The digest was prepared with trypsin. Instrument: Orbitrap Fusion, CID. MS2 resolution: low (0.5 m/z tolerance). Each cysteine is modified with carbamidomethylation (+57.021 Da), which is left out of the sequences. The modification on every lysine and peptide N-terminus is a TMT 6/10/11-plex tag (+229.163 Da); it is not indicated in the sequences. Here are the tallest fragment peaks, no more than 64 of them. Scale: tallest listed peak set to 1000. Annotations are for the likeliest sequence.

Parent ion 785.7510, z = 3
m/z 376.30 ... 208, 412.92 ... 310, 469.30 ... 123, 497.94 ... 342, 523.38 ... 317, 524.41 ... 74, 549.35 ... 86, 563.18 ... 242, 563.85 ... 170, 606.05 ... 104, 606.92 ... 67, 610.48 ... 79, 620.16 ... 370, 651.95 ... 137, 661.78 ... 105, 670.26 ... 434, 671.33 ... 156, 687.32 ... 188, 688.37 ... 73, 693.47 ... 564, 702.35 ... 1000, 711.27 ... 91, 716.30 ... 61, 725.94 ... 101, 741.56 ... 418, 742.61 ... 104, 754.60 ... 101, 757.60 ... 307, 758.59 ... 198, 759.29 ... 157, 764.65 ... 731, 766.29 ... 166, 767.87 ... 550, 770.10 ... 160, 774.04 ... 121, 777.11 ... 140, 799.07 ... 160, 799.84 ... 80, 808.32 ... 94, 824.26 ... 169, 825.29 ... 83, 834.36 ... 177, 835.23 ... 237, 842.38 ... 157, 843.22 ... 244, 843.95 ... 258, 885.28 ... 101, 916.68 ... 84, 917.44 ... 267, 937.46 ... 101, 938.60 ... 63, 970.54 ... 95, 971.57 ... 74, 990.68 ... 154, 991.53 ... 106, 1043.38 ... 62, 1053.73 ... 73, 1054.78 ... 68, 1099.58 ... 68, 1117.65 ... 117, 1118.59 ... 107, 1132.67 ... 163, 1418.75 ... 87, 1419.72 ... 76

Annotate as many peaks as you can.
[(376.30, "y1"), (412.92, "b6²⁺"), (469.30, "b7²⁺"), (497.94, "b8²⁺"), (523.38, "y2"), (524.41, "y2 M+1"), (563.18, "b9²⁺"), (620.16, "b10²⁺"), (670.26, "y3"), (671.33, "y3 M+1"), (687.32, "b5"), (688.37, "b5 M+1"), (693.47, "b11²⁺"), (741.56, "y4"), (742.61, "y4 M+1"), (757.60, "b12²⁺"), (766.29, "y11²⁺"), (799.07, "b13-H2O²⁺"), (808.32, "b13²⁺"), (824.26, "b6"), (825.29, "b6 M+1"), (835.23, "y12²⁺"), (842.38, "y5"), (917.44, "b15²⁺"), (937.46, "b7"), (938.60, "b7 M+1"), (970.54, "y6"), (971.57, "y6 M+1"), (990.68, "b16²⁺"), (1099.58, "y7-H2O"), (1117.65, "y7"), (1418.75, "y10"), (1419.72, "y10 M+1")]

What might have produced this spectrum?
1. TGNGQHIGMIM[+15.9949]QTAFFK, 0.99